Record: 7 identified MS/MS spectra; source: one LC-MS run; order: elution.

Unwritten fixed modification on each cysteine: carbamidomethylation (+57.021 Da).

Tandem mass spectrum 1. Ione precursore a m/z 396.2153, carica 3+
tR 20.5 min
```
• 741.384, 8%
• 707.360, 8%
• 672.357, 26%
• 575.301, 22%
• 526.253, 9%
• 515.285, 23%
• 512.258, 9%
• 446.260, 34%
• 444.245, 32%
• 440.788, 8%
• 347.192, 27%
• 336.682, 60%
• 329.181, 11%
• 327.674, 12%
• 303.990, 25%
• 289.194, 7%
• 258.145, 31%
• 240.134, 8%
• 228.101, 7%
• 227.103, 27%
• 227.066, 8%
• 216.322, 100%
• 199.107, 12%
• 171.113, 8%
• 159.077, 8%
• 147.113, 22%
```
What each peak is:
mz,ion
147.11,y1
347.19,y3
575.30,y5
672.36,y6
336.68,y6 2+
515.29,b5
258.15,b5 2+
329.18,y3-H2O
327.67,y6-H2O 2+
512.26,b10-NH3 2+
159.08,int. SA
526.25,int. PVEEA
Proposed sequence: DSALKPVEEAK, 0.90
Mods: none | Order not shown by the fragments: D1-K5, V7-E8, E9-A10

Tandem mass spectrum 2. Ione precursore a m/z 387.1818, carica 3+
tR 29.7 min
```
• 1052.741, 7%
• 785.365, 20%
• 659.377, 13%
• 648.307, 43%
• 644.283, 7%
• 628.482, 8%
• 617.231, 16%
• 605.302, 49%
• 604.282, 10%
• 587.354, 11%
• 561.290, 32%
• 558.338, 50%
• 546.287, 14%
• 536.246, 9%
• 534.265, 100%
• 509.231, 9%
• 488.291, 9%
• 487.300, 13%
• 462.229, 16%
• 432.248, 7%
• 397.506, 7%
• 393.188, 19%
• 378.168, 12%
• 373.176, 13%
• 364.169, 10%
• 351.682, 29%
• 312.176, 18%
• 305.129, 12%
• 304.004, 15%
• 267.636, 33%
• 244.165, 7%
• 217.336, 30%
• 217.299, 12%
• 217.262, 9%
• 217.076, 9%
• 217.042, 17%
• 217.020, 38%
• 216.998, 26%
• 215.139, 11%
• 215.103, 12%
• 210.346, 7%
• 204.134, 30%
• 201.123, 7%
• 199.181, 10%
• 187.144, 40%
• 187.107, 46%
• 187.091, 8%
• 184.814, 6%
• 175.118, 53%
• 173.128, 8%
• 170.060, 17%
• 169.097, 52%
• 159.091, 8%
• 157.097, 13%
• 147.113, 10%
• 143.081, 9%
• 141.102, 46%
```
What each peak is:
mz,ion
175.12,y1
462.23,y4
648.31,y5
785.37,y6
393.19,y6 2+
509.23,y8 2+
143.08,b2
159.09,imm. W
Proposed sequence: AATMHWTGER, 0.99
Mods: none | Order not shown by the fragments: T3-M4, T7-E9

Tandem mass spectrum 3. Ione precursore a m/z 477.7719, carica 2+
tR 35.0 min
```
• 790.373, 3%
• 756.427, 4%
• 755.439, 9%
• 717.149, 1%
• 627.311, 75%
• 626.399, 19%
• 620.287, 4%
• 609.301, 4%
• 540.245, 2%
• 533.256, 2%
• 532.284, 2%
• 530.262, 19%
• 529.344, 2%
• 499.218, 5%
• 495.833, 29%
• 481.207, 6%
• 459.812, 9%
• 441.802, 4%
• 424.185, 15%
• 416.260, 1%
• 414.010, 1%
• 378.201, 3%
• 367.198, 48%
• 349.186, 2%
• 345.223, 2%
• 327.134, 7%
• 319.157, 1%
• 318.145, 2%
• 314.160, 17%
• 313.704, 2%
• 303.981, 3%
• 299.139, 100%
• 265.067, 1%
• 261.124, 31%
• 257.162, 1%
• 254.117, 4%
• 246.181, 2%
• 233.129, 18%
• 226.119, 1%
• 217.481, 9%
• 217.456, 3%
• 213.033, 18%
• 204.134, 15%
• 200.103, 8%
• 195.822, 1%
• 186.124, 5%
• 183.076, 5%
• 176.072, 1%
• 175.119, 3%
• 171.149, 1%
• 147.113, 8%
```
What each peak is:
mz,ion
175.12,y1
345.22,y3
416.26,y4
529.34,y5
626.40,y6
313.70,y6 2+
755.44,y7
200.10,b2
257.16,y2-NH3
183.08,b2-NH3
Proposed sequence: AQEPLAAVR, 0.90
Mods: none | Order not shown by the fragments: A1-Q2, A7-V8

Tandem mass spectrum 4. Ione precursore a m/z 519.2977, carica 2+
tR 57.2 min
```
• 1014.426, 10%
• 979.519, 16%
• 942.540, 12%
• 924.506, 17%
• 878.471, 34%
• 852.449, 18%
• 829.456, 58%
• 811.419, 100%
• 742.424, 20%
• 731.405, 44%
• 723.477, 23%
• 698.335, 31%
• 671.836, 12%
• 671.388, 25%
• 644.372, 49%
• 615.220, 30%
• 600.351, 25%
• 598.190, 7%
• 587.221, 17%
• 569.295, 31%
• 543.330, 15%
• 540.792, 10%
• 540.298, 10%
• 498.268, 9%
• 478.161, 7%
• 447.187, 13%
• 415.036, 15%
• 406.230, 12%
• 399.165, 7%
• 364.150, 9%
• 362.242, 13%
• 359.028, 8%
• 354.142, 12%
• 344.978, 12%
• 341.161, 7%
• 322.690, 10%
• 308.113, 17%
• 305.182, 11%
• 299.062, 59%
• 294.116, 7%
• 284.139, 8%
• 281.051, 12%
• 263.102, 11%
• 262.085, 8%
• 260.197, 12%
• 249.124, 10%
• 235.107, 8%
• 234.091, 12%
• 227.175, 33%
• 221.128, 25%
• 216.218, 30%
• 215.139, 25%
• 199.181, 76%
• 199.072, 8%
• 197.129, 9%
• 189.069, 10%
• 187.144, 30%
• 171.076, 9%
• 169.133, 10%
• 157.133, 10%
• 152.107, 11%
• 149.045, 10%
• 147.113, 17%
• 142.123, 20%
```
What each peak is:
mz,ion
147.11,y1
305.18,y3
406.23,y4
569.30,y5
698.34,y6
811.42,y7
924.51,y8
227.18,b2
341.16,y6-NH3 2+
199.18,a2
Proposed sequence: LLLEYTGTK, 0.99
Mods: none | Order not shown by the fragments: G7-T8
Further peaks fit a co-eluting peptide: CTTDHISAAGPWLK [z=3] - y2 260.20, b2 262.09, b4 478.16, y4 543.33, y5 600.35, b5 615.22, y6 671.39, y7 742.42, y8 829.46, y9 942.54, b10 1014.43

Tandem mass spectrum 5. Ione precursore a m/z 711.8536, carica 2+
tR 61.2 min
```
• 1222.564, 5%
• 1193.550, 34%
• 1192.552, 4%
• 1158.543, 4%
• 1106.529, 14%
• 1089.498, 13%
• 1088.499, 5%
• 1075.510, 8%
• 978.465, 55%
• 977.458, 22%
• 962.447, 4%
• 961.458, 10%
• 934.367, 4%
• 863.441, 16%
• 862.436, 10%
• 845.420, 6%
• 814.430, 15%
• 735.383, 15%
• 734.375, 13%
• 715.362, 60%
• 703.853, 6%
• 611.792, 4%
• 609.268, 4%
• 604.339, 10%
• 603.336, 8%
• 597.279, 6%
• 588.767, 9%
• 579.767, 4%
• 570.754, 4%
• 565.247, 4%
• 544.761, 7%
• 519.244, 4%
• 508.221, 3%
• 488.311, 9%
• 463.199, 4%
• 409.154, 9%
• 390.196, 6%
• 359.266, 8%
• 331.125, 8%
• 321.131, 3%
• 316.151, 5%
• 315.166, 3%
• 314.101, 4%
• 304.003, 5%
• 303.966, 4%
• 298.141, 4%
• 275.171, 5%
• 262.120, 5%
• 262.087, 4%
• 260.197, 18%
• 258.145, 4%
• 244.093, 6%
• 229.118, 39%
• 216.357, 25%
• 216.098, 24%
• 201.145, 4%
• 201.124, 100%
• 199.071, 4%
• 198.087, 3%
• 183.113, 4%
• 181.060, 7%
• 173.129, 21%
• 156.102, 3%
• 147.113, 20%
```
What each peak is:
mz,ion
147.11,y1
275.17,y2
390.20,y3
519.24,y4
715.36,y6
814.43,y7
961.46,y8
1075.51,y9
1222.56,y10
611.79,y10 2+
201.12,b2
609.27,b5
258.15,y2-NH3
183.11,b2-H2O
173.13,a2
409.15,int. FNM[Oxidation]
508.22,int. FNM[Oxidation]V
Proposed sequence: SIFNM[Oxidation]VPVEDQK, 0.99
Mods: oxidation on M5 | Order not shown by the fragments: S1-I2, P7-V8
Further peaks fit a co-eluting peptide: DLSQDQMDEVLK [z=2] - b2 229.12, y2 260.20, b3 316.15, y3 359.27, y4 488.31, y5 603.34, y6 734.38, y7 862.44, y8 977.46, y10 1192.55

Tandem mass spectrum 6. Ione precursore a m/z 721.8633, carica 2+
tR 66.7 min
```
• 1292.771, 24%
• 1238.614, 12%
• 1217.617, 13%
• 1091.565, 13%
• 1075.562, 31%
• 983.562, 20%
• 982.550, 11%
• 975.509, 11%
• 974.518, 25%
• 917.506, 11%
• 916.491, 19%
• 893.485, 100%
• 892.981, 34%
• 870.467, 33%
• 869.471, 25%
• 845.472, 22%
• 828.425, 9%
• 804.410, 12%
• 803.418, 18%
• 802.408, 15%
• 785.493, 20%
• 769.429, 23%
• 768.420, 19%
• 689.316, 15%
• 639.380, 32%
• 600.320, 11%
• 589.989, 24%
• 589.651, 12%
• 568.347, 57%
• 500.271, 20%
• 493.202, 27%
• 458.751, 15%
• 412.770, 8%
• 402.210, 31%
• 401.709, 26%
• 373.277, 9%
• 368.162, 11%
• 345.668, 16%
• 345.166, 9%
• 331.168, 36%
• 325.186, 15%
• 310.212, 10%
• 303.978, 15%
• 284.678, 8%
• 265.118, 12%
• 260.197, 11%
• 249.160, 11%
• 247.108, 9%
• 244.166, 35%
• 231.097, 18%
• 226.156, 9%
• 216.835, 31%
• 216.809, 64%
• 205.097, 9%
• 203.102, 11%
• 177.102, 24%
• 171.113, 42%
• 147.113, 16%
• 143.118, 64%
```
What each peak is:
mz,ion
147.11,y1
260.20,y2
373.28,y3
845.47,y8
974.52,y9
1075.56,y10
1238.61,y11
205.10,b2
368.16,b3
177.10,a2
Proposed sequence: GFYTEQDASALIK, 0.90
Mods: none | Order not shown by the fragments: G1-F2, Q6-A10

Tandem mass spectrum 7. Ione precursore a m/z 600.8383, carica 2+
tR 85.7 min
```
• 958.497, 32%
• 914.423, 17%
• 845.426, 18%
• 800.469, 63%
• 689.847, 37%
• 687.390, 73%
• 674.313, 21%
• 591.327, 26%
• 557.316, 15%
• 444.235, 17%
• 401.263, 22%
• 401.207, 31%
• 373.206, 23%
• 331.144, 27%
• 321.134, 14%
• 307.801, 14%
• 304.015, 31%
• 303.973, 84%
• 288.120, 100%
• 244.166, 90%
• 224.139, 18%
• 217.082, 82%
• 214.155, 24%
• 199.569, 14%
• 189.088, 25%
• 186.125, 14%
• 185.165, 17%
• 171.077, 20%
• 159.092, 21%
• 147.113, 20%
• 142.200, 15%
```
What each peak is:
mz,ion
147.11,y1
244.17,y2
687.39,y6
800.47,y7
217.08,b2
288.12,b3
401.21,b4
189.09,a2
373.21,a4
331.14,int. AQM
Proposed sequence: TDALLAQMLPK, 0.99
Mods: none | Order not shown by the fragments: T1-D2, A6-L9

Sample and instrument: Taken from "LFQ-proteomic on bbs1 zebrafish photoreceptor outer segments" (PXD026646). Organism of origin: Danio rerio. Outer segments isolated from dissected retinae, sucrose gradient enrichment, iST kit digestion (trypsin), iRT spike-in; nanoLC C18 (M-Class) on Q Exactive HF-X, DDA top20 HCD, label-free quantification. Recorded for this sample: material: photoreceptor outer segments (retina); genotype: bbs1 knockout; time: adult, 5 months; extract: sucrose gradient enriched outer segments. The proteins were cleaved with trypsin. MS/MS fragmentation: HCD.